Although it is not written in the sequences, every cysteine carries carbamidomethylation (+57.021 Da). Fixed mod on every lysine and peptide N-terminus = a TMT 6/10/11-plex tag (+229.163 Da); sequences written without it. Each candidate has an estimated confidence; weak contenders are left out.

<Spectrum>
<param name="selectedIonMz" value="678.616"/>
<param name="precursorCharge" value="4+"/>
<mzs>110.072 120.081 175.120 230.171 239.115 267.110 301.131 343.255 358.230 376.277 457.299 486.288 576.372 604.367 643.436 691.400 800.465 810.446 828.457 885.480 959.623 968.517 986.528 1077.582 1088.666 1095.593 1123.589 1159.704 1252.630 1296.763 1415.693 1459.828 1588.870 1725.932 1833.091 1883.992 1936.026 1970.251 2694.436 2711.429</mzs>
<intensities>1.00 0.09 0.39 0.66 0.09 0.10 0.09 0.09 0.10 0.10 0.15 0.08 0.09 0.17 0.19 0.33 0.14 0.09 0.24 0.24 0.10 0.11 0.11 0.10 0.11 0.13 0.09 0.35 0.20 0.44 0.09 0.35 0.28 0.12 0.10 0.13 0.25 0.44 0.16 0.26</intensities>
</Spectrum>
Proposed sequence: LNFSHGTHEYHAETIKNVR, very high
Chemical formula: C115[13C]8H189N33[15N]2O34
Calculated mass: 2710.4345 Da
Backbone bonds with an ion: 14 of 18
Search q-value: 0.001
Organism: Homo sapiens
Order not fixed by the main ion series: T14-V18
Peak annotations: {"H immonium": 110.072, "intact tag": 230.171, "y9": 1296.763, "y1": 175.120, "y10": 1459.828, "y8": 1159.704, "b4": 691.400, "y11": 1588.870, "b6": 885.480, "b5": 828.457, "b9": 1252.630, "b3": 604.367, "b2": 457.299, "a5": 800.465, "a8": 1095.593, "y14": 1883.992, "y12": 1725.932, "y7": 1088.666, "b7-H2O": 968.517, "b7": 986.528, "HE internal": 267.110, "y6": 959.623, "F immonium": 120.081, "b8": 1123.589, "b5-H2O": 810.446, "YH internal": 301.131, "b1": 343.255, "TH internal": 239.115, "b10": 1415.693, "a3": 576.372}

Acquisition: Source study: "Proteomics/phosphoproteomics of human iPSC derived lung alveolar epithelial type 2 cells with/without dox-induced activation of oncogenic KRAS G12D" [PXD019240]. The sample under study is from Homo sapiens. Sample details: strain: iPSC line with NKX2-1 GFP and SFTPC tdTomato reporters; material: iPSC-derived alveolar epithelial type 2 cells; genotype: doxycycline-inducible KRAS G12D in AAVS1; extract: whole proteome; tmt mix: doxycycline vs vehicle. The proteins underwent trypsin digestion. For these measurements the instrument was Q Exactive HF-X. Note that fragments of known charge are reported as if singly charged.